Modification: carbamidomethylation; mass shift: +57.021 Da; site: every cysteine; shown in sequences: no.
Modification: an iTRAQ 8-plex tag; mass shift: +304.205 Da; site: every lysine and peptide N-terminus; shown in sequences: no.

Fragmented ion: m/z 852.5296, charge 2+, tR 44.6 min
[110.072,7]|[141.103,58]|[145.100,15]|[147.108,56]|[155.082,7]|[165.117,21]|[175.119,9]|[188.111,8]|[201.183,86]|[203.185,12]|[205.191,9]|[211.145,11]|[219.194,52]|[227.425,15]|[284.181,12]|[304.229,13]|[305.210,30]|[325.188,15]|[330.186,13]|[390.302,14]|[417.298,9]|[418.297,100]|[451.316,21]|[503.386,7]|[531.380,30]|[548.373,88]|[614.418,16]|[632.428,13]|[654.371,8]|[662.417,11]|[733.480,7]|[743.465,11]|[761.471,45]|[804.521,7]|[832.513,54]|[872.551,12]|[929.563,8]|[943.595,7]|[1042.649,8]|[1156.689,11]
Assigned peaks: 451.316 y1 | 548.373 y2 | 662.417 y3 | 872.551 y5 | 943.595 y6 | 418.297 b1 | 531.380 b2 | 632.428 b3 | 761.471 b4 | 832.513 b5 | 929.563 b6 | 1042.649 b7 | 1156.689 b8 | 614.418 b3-H2O | 743.465 b4-H2O | 390.302 a1 | 503.386 a2 | 733.480 a4 | 211.145 internal PL | 325.188 internal PLN | 305.210 whole tag
ID: LLTEAPLNPK (prob. 0.99)
Modified residues: only the fixed ones; Molecular formula: C64[13C]14H134N18[15N]2O21; Theoretical neutral mass: 1703.0443 Da; Bond coverage: 9 of 9; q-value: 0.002; Specificity: one end was not made by the enzyme; Stretches of unproven order: none

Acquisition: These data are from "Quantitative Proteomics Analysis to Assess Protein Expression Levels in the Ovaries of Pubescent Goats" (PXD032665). The material is from Capra hircus. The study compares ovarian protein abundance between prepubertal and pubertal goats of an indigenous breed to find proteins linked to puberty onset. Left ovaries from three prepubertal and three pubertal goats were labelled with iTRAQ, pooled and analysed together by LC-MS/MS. Sample details: strain: Anhui white goat; material: ovary; itraq mix: prepubertal and pubertal ovaries. Proteolytic enzyme: trypsin. Tandem mass spectra were obtained on Q Exactive HF.